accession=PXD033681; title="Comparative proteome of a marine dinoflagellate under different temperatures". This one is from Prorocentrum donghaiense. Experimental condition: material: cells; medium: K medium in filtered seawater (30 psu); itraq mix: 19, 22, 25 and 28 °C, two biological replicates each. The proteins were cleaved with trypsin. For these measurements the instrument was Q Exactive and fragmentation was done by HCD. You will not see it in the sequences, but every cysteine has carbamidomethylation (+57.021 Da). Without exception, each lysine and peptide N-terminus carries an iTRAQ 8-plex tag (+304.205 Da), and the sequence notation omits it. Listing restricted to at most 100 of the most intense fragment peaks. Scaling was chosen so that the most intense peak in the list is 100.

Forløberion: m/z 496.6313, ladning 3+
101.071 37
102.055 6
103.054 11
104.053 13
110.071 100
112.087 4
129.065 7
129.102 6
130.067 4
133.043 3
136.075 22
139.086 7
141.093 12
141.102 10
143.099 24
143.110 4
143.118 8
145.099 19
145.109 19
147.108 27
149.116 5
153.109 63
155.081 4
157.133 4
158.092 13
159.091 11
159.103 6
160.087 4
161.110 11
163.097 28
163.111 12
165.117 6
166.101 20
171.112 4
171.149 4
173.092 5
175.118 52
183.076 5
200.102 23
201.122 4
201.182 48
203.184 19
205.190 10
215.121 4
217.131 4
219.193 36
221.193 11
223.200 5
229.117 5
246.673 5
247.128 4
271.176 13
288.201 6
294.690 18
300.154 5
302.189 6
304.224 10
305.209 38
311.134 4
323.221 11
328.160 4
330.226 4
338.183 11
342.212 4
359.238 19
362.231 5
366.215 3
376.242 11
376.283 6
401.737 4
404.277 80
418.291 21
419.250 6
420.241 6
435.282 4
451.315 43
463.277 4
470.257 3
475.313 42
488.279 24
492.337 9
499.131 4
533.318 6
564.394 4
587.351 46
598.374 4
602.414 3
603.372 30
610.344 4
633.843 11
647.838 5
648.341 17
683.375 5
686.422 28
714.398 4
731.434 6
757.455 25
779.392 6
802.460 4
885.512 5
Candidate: VAQQAVVEAIR (99%)
Modifications: only the fixed ones
Molecular formula: C58[13C]7H114N19[15N]O19
Calculated mass: 1486.8774 Da
Precursor error: -3.6 ppm
Share of listed intensity explained: 35%
Bond coverage: 10 of 10
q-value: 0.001
Order not fixed by the main ion series: none
Annotated peaks: 175.118 (y1 +R) | 288.201 (y2 +I) | 359.238 (y3 +A) | 488.279 (y4 +E) | 587.351 (y5 +V) | 686.422 (y6 +V) | 757.455 (y7 +A) | 885.512 (y8 +Q) | 404.277 (b1 +V) | 475.313 (b2 +A) | 603.372 (b3 +Q) | 731.434 (b4 +Q) | 802.460 (b5 +A) | 158.092 (y1-NH3) | 271.176 (y2-NH3) | 342.212 (y3-NH3) | 714.398 (b4-NH3) | 376.283 (a1) | 300.154 (int. VEA) | 328.160 (int. AQQ) | 101.071 (imm. Q) | 102.055 (imm. E) | 112.087 (imm. R-NH3) | 305.209 (whole tag)